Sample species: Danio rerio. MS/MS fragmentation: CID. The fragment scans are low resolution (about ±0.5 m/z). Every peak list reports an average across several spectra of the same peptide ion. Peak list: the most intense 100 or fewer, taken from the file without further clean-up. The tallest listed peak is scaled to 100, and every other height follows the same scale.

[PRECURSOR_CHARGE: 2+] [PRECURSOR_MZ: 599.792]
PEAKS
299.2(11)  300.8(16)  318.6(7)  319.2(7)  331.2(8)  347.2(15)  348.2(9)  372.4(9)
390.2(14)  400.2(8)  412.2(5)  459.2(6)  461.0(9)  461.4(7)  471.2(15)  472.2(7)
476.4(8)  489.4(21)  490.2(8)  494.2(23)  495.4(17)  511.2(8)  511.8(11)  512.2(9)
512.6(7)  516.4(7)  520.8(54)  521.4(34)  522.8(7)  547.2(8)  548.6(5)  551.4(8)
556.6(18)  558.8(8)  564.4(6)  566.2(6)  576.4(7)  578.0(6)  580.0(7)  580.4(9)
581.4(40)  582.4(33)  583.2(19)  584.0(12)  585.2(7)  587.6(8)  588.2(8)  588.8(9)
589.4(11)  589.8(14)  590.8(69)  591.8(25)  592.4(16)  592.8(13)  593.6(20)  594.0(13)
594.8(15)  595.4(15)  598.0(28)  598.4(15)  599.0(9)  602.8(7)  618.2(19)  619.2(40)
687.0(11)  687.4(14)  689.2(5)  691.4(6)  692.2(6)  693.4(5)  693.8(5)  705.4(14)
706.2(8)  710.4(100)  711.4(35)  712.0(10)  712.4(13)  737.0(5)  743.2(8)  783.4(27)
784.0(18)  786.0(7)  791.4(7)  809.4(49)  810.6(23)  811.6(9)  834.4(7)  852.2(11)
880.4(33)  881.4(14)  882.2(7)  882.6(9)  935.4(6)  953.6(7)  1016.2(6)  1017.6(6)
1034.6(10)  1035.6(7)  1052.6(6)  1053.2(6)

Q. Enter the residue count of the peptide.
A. The peptide is 11 residues long.

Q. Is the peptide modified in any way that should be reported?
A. Yes, modified as follows: carbamidomethylation on C3.

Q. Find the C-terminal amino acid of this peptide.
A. It is lysine (K).

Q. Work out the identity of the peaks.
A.
y3: 347.2
y4: 494.2
y5: 581.4
y6: 710.4
y7: 809.4
y8: 880.4
y9^2+: 520.8
b3: 319.2
b4: 390.2
b6: 618.2
b7: 705.4
b8: 852.2
b10: 1052.6
y7-H2O: 791.4
b5-H2O: 471.2
b8-H2O: 834.4
b9-H2O: 935.4
precursor-H2O^2+: 590.8
y6 M+1: 711.4
y7 M+1: 810.6
y8 M+1: 881.4

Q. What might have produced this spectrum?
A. ASC(cam)AVESFTVK, probability 0.99

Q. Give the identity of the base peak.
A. The peak at m/z 710.4 belongs to y6, i.e. the last 6 residues (ESFTVK), charge 1+.

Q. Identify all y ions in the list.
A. y3, y4, y5, y6, y7, y8 and y9.

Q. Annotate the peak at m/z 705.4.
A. For m/z 705.4, the assignment is b7: the first 7 residues (ASCAVES), charge 1+.